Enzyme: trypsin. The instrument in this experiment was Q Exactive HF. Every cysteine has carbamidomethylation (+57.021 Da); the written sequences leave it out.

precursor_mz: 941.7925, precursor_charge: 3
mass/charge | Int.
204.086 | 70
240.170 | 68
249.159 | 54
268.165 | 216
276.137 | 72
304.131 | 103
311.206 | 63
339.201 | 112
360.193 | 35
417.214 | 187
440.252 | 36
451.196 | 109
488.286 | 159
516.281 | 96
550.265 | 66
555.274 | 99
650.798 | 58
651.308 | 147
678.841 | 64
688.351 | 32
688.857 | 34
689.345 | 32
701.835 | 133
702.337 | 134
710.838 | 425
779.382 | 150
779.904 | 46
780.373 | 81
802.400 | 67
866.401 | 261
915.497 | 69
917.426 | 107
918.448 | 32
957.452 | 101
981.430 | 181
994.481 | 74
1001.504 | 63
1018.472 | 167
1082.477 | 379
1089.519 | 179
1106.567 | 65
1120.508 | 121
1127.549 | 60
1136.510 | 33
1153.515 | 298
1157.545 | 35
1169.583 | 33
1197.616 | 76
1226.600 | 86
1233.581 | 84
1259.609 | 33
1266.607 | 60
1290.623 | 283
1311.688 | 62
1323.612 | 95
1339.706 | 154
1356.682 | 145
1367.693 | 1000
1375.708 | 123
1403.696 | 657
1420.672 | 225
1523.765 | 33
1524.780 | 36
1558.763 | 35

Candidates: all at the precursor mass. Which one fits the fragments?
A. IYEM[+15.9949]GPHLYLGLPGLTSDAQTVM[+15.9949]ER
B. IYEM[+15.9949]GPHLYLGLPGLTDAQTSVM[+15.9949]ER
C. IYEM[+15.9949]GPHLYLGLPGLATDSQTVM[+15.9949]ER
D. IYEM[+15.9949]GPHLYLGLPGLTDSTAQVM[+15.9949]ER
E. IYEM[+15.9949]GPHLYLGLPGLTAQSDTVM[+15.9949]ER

C, sequence IYEM[+15.9949]GPHLYLGLPGLATDSQTVM[+15.9949]ER.

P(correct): 0.99
Matched peaks: 249.159 -> a(2); 268.165 -> int(GLP); 339.201 -> int(PGLA); 440.252 -> int(PGLAT); 451.196 -> y(3); 550.265 -> y(4); 555.274 -> int(PGLATD); 651.308 -> y(5); 678.841 -> y(13)-64^2; 701.835 -> y(13)-18^2; 702.337 -> y(13)-17^2; 710.838 -> y(13)^2; 779.382 -> y(6); 802.400 -> y(7)-64; 866.401 -> y(7); 917.426 -> y(8)-64; 957.452 -> b(8); 981.430 -> y(8); 1018.472 -> y(9)-64; 1082.477 -> y(9); 1089.519 -> y(10)-64; 1120.508 -> b(9); 1127.549 -> y(21)-17^2; 1136.510 -> y(10)-17; 1153.515 -> y(10); 1233.581 -> b(10); 1266.607 -> y(11); 1290.623 -> b(11); 1323.612 -> y(12); 1339.706 -> b(12)-64; 1356.682 -> y(13)-64; 1375.708 -> a(12); 1403.696 -> b(12); 1420.672 -> y(13)
Probable co-eluting peptide: LVM[+15.9949]GVPLYGQSFSLAER (2+), giving 360.193 -> b(3); 417.214 -> b(4); 516.281 -> b(5); 1367.693 -> y(12)